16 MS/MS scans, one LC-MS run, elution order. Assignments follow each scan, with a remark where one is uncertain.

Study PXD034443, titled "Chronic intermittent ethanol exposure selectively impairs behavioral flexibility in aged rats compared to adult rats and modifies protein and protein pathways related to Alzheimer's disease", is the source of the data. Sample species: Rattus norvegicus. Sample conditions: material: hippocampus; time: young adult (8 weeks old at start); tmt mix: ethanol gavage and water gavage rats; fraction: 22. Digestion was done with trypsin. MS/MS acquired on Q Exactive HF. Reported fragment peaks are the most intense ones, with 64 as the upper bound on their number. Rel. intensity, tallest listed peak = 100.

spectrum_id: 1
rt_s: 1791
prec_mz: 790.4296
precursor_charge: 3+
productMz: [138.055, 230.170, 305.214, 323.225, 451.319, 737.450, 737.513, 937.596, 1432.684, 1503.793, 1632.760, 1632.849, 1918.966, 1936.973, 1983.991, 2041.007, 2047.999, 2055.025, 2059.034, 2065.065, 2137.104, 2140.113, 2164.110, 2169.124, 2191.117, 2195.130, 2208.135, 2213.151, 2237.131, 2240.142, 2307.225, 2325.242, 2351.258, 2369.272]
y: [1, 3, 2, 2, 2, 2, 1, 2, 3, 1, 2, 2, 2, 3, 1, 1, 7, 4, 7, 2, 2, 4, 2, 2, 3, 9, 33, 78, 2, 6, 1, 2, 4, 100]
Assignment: [+304.2071]-K[+304.2071]AEGAGTEEEGTQK[+304.2071] plus a sodium ion in place of a proton (+21.982 Da), site not determined [about even]
Ions assigned: cleaved tag at 305.214, y1 at 451.319, y4 at 737.450, b1 at 737.513, b3 at 937.596, y11 at 1432.684, y13 at 1632.760, b10 at 1632.849, b13 at 1918.966, parent at 2369.272

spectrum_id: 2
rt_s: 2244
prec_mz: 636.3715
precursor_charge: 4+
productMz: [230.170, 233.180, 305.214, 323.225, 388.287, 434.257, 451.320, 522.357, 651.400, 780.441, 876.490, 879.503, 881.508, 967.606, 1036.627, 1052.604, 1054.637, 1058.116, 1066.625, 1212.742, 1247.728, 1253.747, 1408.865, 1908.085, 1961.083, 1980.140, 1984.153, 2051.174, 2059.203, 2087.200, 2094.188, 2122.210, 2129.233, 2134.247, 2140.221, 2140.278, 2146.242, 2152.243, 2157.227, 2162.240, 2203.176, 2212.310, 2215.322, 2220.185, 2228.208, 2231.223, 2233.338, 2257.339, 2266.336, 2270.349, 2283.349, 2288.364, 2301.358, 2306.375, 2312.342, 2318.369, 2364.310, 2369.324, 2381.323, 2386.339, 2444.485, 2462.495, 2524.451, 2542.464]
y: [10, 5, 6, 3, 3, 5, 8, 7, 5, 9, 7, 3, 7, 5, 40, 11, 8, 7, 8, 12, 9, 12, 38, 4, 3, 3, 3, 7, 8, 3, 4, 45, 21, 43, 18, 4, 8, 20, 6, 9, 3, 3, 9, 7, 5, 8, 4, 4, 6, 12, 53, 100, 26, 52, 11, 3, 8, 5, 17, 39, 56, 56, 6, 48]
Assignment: [+304.2071]-ETK[+304.2071]S[+79.9663]PVK[+304.2071]EEAK[+304.2071] [highly likely]
Order taken from the database: T2-K3, P5-V6
Ions assigned: cleaved tag at 305.214, b1 at 434.257, y1 at 451.320, y2 at 522.357, y3 at 651.400, y4 at 780.441, b3 at 967.606, b4-H3PO4 at 1036.627, y5 at 1212.742, y7 at 1408.865, parent at 2542.464

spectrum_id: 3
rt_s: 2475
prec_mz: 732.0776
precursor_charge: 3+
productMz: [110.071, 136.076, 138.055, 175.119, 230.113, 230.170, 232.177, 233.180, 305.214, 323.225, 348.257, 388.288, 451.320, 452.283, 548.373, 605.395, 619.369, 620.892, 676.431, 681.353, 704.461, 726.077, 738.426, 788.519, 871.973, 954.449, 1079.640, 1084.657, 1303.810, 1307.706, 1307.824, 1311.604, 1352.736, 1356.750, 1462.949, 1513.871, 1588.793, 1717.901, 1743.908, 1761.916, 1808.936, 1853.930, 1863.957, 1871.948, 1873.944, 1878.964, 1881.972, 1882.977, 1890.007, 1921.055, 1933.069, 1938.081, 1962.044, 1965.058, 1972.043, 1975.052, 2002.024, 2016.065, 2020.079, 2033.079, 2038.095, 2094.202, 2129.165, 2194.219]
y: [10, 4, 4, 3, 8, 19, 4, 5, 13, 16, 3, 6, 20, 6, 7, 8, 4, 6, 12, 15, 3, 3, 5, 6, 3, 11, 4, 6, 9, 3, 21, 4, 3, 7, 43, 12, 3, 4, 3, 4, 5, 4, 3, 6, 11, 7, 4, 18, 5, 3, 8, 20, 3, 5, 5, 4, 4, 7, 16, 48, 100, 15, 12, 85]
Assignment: [+304.2071]-FNDGTDEK[+100.0160]K[+304.2071]K[+304.2071] [about even]
Ions assigned: cleaved tag at 305.214, y1 at 451.320, b1 at 452.283, y4^2 at 620.892, b3 at 681.353, parent-H2O^3 at 726.077, y9^2 at 871.973, b6 at 954.449, b8 at 1311.604, y7 at 1513.871, b9 at 1743.908, parent at 2194.219

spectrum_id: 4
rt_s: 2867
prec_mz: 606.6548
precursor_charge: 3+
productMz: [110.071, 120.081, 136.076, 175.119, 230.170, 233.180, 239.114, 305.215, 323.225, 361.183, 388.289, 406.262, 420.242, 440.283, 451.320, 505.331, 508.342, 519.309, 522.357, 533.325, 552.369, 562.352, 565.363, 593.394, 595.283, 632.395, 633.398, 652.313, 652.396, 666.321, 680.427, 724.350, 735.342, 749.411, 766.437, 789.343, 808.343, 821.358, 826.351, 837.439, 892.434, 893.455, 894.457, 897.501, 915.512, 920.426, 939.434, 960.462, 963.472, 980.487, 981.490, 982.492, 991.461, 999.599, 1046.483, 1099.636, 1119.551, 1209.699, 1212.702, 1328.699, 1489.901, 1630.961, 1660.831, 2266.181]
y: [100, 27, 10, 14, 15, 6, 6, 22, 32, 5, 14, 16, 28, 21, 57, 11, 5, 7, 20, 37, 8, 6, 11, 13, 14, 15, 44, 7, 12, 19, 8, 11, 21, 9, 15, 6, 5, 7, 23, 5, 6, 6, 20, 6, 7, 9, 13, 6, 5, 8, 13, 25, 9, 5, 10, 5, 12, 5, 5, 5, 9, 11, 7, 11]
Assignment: HTLDGAAC[+57.0215]LLNSNK[+304.2071] [almost certain]
Order taken from the database: H1-T2, L3-A6
Ions assigned: H immonium at 110.071, b2 at 239.114, cleaved tag at 305.215, y1 at 451.320, y2 at 565.363, b6 at 595.283, y3 at 652.396, b7 at 666.321, y4-NH3 at 749.411, y4 at 766.437, b8-H2O at 808.343, b8 at 826.351, b9 at 939.434

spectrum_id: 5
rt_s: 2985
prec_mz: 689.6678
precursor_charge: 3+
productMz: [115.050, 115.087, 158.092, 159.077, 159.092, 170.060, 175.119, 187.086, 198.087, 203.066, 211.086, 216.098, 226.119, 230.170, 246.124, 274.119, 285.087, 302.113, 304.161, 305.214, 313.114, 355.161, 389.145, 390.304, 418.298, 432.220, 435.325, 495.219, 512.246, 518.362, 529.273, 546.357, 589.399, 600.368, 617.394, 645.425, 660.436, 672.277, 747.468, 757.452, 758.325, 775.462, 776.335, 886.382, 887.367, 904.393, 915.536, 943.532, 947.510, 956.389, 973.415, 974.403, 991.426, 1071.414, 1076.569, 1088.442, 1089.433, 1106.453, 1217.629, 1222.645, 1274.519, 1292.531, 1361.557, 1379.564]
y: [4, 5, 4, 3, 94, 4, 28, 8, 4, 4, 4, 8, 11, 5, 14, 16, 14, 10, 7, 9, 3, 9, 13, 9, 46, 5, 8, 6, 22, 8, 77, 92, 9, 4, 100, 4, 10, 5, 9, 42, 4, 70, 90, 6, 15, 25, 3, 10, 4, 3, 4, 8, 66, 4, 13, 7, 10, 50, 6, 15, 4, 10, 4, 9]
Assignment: [+304.2071]-LQAASWDSQSC[+57.0215]PQER [almost certain]
Order taken from the database: S10-C11
Ions assigned: y1-NH3 at 158.092, int(AS) at 159.077, W immonium at 159.092, y1 at 175.119, int(SQ-H2O) at 198.087, int(DS) at 203.066, int(SQ) at 216.098, int(PQ) at 226.119, int(SW-CO) at 246.124, int(SW) at 274.119, int(WD) at 302.113, y2 at 304.161, cleaved tag at 305.214, int(PQE) at 355.161, int(SWD) at 389.145, a1 at 390.304, b1 at 418.298, y3 at 432.220, y4-NH3 at 512.246, a2 at 518.362, y4 at 529.273, b2 at 546.357, a3 at 589.399, b3-NH3 at 600.368, b3 at 617.394, y5-NH3 at 672.277, a5 at 747.468, b5-H2O at 757.452, y6-H2O at 758.325, b5 at 775.462, y6 at 776.335, y7-H2O at 886.382, y7-NH3 at 887.367, y7 at 904.393, b6-H2O at 943.532, y8-H2O at 973.415, y8-NH3 at 974.403, y8 at 991.426, b7 at 1076.569, y9-H2O at 1088.442, y9-NH3 at 1089.433, y9 at 1106.453, y10-H2O at 1274.519, y10 at 1292.531, y11-H2O at 1361.557, y11 at 1379.564

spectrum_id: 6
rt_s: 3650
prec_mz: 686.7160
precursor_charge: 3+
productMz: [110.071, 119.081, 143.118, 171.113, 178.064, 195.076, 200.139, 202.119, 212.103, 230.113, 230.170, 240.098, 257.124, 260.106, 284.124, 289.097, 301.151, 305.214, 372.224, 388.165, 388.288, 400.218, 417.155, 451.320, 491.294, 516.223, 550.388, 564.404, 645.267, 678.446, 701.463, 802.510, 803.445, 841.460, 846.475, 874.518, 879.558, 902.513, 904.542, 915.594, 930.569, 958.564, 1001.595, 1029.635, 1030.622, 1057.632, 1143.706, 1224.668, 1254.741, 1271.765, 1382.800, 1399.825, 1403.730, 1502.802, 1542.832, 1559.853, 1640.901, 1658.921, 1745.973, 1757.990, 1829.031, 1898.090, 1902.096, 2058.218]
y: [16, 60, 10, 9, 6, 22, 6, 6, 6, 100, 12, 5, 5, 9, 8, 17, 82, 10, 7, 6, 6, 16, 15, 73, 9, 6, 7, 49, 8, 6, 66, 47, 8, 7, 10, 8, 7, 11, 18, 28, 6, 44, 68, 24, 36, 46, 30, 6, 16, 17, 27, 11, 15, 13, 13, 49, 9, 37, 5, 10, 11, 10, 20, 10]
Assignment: TQAVVC[+57.0215]QQLDLTHLK[+304.2071] [almost certain]
Order taken from the database: T1-Q2
Ions assigned: H immonium at 110.071, int(AV-CO) at 143.118, int(AV) at 171.113, a2 at 202.119, b2-H2O at 212.103, b2 at 230.113, int(QQ) at 257.124, int(VC[+57.0215]) at 260.106, b3-NH3 at 284.124, int(C[+57.0215]Q) at 289.097, b3 at 301.151, cleaved tag at 305.214, a4 at 372.224, int(VC[+57.0215]Q) at 388.165, b4 at 400.218, int(C[+57.0215]QQ) at 417.155, y1 at 451.320, int(VC[+57.0215]QQ) at 516.223, y2 at 564.404, y3 at 701.463, y4 at 802.510, y5 at 915.594, y6 at 1030.622, y7 at 1143.706, y8-NH3 at 1254.741, y8 at 1271.765, y9-NH3 at 1382.800, y9 at 1399.825, y10-NH3 at 1542.832, y10 at 1559.853, y11-H2O at 1640.901, y11 at 1658.921, y12 at 1757.990, y13 at 1829.031

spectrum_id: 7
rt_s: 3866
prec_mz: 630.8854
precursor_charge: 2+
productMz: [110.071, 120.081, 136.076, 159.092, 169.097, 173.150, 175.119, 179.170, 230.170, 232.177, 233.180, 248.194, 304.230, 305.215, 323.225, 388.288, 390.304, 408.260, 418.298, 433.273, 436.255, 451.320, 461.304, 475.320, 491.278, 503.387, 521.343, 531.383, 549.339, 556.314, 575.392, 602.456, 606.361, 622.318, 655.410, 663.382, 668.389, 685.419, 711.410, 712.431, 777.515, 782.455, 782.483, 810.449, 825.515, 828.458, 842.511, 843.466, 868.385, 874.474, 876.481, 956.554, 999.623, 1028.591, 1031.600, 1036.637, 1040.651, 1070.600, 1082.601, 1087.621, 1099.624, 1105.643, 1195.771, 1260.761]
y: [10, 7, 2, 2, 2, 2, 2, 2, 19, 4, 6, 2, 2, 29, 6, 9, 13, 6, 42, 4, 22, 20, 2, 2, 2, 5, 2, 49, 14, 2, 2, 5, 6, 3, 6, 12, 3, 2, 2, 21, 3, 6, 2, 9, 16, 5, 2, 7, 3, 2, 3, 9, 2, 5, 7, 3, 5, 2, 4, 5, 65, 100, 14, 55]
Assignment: IQPPLGFGK[+304.2071] [highly likely]
Order taken from the database: I1-P4, F7-G8
Ions assigned: F immonium at 120.081, cleaved tag at 305.215, a4 at 408.260, b4 at 436.255, y1 at 451.320, a5 at 521.343, b5 at 549.339, b6 at 606.361, y3 at 655.410, y4 at 712.431, a8 at 782.455, b8 at 810.449, y5 at 825.515, parent at 1260.761

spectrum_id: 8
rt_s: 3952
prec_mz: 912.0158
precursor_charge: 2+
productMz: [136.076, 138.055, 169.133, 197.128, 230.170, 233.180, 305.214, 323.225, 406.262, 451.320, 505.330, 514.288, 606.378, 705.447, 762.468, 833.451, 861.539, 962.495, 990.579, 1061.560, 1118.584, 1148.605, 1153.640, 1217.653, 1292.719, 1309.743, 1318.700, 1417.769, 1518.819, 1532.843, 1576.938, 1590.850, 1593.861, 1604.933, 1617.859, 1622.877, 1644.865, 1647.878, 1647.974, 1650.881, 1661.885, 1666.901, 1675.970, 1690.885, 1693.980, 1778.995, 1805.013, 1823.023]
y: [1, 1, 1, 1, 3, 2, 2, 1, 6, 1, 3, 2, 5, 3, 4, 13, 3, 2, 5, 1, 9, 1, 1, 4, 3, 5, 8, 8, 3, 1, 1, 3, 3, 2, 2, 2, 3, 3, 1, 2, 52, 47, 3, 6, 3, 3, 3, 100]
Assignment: [+304.2071]-TVTVGVEYRPVVAE [almost certain]
Order taken from the database: P10-V12
Ions assigned: Y immonium at 136.076, cleaved tag at 305.214, b1 at 406.262, b2 at 505.330, y5 at 514.288, b3 at 606.378, b4 at 705.447, b5 at 762.468, y7 at 833.451, b6 at 861.539, y8 at 962.495, b7 at 990.579, y9 at 1061.560, y10 at 1118.584, b8 at 1153.640, y11 at 1217.653, b9-NH3 at 1292.719, b9 at 1309.743, y12 at 1318.700, y13 at 1417.769, a12 at 1576.938, b12 at 1604.933, a13 at 1647.974, b13 at 1675.970, parent at 1823.023

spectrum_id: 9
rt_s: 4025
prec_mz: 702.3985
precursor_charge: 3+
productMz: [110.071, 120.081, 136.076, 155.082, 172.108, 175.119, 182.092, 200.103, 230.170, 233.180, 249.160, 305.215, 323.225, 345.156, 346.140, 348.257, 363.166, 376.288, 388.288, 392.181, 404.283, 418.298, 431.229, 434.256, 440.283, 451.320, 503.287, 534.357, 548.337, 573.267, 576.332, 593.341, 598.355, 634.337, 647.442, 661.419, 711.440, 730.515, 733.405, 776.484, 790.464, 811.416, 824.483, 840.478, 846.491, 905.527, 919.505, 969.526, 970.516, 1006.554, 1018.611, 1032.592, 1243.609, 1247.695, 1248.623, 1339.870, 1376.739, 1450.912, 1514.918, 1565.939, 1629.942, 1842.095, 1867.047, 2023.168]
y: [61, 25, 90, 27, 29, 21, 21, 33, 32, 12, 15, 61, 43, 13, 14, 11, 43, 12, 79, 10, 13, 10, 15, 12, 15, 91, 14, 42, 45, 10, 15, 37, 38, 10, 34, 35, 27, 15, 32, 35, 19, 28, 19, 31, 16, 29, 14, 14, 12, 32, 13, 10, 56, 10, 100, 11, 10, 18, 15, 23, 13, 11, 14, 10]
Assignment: QAYIDK[+304.2071]LEELM[+15.9949]K[+304.2071] [almost certain]
Order taken from the database: Q1-A2, K6-L7
Ions assigned: Y immonium at 136.076, a2 at 172.108, b2-H2O at 182.092, b2 at 200.103, cleaved tag at 305.215, b3-H2O at 345.156, b3-NH3 at 346.140, b3 at 363.166, int(YID) at 392.181, y1 at 451.320, b6-H2O^2 at 503.287, y2-CH4SO at 534.357, b5-H2O at 573.267, y2 at 598.355, y3-CH4SO at 647.442, int(IDK[+304.2071]) at 661.419, y3 at 711.440, y4-CH4SO at 776.484, int(DK[+304.2071]LE) at 790.464, int(YIDK[+304.2071]) at 824.483, y4 at 840.478, y5-CH4SO at 905.527, y5 at 969.526, b6-NH3 at 1006.554, y6-CH4SO at 1018.611, b8-H2O at 1247.695, b9-H2O at 1376.739, y7-CH4SO at 1450.912, y7 at 1514.918, y8-CH4SO at 1565.939, y8 at 1629.942, y10-CH4SO at 1842.095

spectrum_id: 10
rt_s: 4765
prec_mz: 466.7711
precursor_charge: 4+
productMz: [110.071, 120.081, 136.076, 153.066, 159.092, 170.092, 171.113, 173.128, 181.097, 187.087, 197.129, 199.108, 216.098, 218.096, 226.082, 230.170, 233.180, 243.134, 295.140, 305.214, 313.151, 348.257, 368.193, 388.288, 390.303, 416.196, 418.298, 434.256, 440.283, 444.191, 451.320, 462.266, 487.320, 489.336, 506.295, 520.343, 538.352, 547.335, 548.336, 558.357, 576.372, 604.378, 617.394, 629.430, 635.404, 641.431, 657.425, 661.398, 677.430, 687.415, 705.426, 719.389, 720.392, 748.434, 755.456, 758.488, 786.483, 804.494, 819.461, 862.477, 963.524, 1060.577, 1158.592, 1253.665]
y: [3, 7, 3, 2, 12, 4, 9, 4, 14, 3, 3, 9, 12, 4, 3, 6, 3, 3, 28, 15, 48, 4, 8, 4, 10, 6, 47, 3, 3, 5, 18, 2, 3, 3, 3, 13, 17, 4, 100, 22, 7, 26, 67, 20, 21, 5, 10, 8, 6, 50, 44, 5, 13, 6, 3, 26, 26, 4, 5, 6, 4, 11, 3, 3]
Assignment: not identified

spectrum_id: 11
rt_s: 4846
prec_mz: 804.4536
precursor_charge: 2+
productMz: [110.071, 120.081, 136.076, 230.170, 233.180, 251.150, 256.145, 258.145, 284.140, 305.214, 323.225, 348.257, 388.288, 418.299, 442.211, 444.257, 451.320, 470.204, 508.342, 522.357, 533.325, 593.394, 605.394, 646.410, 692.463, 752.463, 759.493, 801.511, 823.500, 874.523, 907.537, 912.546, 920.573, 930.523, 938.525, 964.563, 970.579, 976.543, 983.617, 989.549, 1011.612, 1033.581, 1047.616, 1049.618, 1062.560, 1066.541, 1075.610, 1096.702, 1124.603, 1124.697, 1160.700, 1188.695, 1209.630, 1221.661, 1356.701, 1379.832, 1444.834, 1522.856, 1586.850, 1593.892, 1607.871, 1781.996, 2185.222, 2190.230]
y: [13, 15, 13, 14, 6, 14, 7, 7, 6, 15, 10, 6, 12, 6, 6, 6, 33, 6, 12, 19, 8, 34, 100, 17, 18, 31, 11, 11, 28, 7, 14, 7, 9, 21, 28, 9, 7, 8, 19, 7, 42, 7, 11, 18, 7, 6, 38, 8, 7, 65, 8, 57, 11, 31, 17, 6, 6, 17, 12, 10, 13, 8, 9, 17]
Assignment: SLGMAVEDLVAAK[+304.2071] [highly likely]
Order taken from the database: S1-G3, M4-V6, D8-L9
Ions assigned: b3 at 258.145, cleaved tag at 305.214, b5-H2O at 442.211, y1 at 451.320, y2 at 522.357, y3 at 593.394, y4 at 692.463, y6 at 920.573, y7 at 1049.618

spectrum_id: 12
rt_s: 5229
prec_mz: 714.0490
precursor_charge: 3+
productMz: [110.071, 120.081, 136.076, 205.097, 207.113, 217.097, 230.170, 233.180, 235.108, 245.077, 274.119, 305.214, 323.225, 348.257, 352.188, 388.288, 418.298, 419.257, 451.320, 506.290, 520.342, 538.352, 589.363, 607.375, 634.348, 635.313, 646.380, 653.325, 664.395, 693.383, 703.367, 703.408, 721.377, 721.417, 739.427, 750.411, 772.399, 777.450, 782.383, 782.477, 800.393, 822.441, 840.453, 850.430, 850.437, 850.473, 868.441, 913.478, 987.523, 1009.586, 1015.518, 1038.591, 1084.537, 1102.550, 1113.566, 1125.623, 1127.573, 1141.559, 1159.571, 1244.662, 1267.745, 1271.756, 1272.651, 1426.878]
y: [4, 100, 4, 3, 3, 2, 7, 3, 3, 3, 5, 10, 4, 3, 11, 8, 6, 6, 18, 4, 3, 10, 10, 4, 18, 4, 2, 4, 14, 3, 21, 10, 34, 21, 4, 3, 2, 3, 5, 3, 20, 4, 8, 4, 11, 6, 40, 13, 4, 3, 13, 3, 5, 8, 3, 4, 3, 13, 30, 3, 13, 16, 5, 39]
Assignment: [+304.2071]-NSQSFFSGLFGGS[-18.0106]SK[+304.2071] [highly likely]; [+304.2071]-NSQSFFSGLFGGSS[-18.0106]K[+304.2071] [less likely]
Localization is not certain.
Order taken from the database: none
Ions assigned (best match): F immonium at 120.081, int(FG) at 205.097, int(SF-CO) at 207.113, int(SF-H2O) at 217.097, int(SF) at 235.108, cleaved tag at 305.214, b1 at 419.257, y1 at 451.320, b2 at 506.290, y2-H2O at 520.342, y2 at 538.352, y3-H2O at 589.363, y3 at 607.375, b3 at 634.348, y4-H2O at 646.380, y4 at 664.395, a4 at 693.383, b4-H2O at 703.367, y5-H2O at 703.408, b4 at 721.377, y5 at 721.417, a5 at 840.453, b5-H2O at 850.437, y6-H2O at 850.473, b5 at 868.441, a6 at 987.523, b6 at 1015.518, y8 at 1038.591, b7-H2O at 1084.537, b7 at 1102.550, y9 at 1125.623, b8-H2O at 1141.559, b8 at 1159.571, a9 at 1244.662, b9 at 1272.651

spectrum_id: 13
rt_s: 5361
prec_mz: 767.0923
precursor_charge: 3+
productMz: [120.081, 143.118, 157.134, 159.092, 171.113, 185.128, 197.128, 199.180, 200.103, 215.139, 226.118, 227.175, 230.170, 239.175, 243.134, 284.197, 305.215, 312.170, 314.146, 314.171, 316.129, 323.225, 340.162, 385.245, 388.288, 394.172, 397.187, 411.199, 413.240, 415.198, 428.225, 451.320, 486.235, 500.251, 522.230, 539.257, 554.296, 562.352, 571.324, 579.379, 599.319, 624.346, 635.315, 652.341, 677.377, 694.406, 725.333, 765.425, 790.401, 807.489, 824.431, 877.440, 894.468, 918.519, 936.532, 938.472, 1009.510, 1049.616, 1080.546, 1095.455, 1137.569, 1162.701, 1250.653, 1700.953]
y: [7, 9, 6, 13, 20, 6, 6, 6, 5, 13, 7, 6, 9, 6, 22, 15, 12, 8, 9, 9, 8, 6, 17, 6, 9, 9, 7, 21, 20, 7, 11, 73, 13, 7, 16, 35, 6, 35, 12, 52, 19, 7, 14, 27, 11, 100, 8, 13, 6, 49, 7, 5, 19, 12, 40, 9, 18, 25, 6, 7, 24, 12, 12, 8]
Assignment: VAIEWPGANAQLLEIDQK[+304.2071] [almost certain]
Order taken from the database: V1-A2, P6-A8
Ions assigned: a2 at 143.118, int(AI-CO) at 157.134, W immonium at 159.092, b2 at 171.113, int(AI) at 185.128, int(LL-CO) at 199.180, int(AQ) at 200.103, int(IE-CO) at 215.139, int(PGA) at 226.118, int(LL) at 227.175, int(IE) at 243.134, b3 at 284.197, cleaved tag at 305.215, int(NAQ) at 314.146, int(AIE) at 314.171, int(EW) at 316.129, int(PGAN) at 340.162, a4 at 385.245, int(PGANA) at 411.199, b4 at 413.240, y1 at 451.320, int(AIEW) at 500.251, int(PGANAQ) at 539.257, y2-NH3 at 562.352, a5 at 571.324, y2 at 579.379, b5 at 599.319, y3-NH3 at 677.377, y3 at 694.406, y11-NH3^2 at 765.425, y4 at 807.489, b8 at 824.431, y5-H2O at 918.519, y5 at 936.532, b9 at 938.472, b10 at 1009.510, y6 at 1049.616, b11 at 1137.569, y7 at 1162.701, b12 at 1250.653, y13 at 1700.953

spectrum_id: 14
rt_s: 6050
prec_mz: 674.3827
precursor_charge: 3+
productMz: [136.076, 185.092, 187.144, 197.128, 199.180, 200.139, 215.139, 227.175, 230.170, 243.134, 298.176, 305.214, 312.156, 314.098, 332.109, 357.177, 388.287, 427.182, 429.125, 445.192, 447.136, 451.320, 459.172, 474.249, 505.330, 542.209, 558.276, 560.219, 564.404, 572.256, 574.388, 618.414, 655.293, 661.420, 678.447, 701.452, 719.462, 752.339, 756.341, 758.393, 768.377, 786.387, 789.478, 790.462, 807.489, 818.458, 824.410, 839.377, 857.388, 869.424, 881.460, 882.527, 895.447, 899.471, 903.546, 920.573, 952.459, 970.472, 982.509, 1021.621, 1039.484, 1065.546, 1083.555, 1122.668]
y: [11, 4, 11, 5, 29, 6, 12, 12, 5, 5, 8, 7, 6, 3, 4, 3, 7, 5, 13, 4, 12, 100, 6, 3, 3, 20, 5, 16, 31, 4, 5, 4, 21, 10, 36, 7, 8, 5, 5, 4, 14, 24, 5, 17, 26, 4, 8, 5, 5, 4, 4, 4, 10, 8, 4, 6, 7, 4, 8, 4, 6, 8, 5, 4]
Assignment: ILDDDTIITTLENLK[+304.2071] [almost certain]
Order taken from the database: T6-I7
Ions assigned: int(TI-CO) at 187.144, int(TI-H2O) at 197.128, a2 at 199.180, int(TI) at 215.139, b2 at 227.175, int(LE) at 243.134, cleaved tag at 305.214, int(DDT-H2O) at 314.098, int(DDT) at 332.109, int(LEN) at 357.177, int(DDTI) at 445.192, int(DDDT) at 447.136, y1 at 451.320, int(LDDD) at 459.172, y2 at 564.404, b5 at 572.256, b6-H2O at 655.293, y3-NH3 at 661.420, y3 at 678.447, a7 at 758.393, b7-H2O at 768.377, b7 at 786.387, y4-H2O at 789.478, y4-NH3 at 790.462, y4 at 807.489, b8-H2O at 881.460, b8 at 899.471, y5-NH3 at 903.546, y5 at 920.573, b9-H2O at 982.509, y6 at 1021.621, b10-H2O at 1083.555, y7 at 1122.668

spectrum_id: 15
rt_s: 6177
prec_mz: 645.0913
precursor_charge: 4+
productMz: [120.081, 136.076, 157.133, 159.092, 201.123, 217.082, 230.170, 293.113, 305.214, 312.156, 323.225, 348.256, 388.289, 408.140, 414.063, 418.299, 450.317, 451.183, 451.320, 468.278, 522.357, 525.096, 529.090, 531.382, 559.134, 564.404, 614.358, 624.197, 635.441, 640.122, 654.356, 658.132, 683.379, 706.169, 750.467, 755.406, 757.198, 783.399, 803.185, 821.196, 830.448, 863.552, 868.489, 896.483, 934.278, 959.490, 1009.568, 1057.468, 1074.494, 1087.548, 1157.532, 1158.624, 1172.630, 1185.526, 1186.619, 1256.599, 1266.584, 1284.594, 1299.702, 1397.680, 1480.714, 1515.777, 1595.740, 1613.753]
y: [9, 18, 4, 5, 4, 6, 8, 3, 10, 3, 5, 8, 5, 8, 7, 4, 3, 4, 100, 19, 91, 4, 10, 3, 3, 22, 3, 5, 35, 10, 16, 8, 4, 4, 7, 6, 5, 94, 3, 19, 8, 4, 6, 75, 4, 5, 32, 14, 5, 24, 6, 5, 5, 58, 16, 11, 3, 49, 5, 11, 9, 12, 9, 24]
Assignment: [+304.2071]-TAHS[+79.9663]FEQVLTDITDAIK[+304.2071] [almost certain]
Order taken from the database: T1-H3, S4-E6, T10-D11, I12-T13
Ions assigned: F immonium at 120.081, int(TD) at 217.082, cleaved tag at 305.214, y1 at 451.320, y2 at 564.404, b3 at 614.358, y3 at 635.441, b4-H3PO4 at 683.379, y4 at 750.467, b5-H3PO4 at 830.448, b6-H3PO4 at 959.490, b6 at 1057.468, b7-H3PO4 at 1087.548, a7 at 1157.532, b7 at 1185.526, b8-H3PO4 at 1186.619, a8 at 1256.599, b8-H2O at 1266.584, b8 at 1284.594, b9-H3PO4 at 1299.702, b9 at 1397.680, b10-H2O at 1480.714, b11-H3PO4 at 1515.777, b11-H2O at 1595.740, b11 at 1613.753

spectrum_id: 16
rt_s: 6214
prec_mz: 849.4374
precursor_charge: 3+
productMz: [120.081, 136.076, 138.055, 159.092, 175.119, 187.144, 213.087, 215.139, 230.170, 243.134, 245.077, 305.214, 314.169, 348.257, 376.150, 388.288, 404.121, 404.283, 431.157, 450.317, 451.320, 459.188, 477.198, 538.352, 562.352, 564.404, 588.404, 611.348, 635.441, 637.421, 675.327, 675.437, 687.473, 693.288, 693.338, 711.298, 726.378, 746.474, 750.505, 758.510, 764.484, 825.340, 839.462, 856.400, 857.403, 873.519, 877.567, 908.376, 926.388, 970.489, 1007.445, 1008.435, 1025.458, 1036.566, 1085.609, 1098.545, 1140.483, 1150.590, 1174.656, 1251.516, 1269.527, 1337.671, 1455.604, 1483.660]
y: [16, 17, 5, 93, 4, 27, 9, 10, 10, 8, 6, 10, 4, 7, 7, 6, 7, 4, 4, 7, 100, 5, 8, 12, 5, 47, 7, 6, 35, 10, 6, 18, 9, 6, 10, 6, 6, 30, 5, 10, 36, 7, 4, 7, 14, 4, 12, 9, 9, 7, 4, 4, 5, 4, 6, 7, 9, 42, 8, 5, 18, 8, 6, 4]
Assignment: TIPDYTSFNTVDEWLEAIK[+304.2071] [highly likely]
Order taken from the database: T1-I2, P3-E13
Ions assigned: F immonium at 120.081, Y immonium at 136.076, W immonium at 159.092, a2 at 187.144, int(PD) at 213.087, b2 at 215.139, int(LE) at 243.134, int(DE) at 245.077, cleaved tag at 305.214, int(LEA) at 314.169, int(PDY) at 376.150, int(DEW) at 431.157, y1 at 451.320, int(PDYT) at 477.198, y2 at 564.404, y3 at 635.441, int(PDYTSF) at 711.298, y4-H2O at 746.474, y4 at 764.484, y5 at 877.567, b13 at 1483.660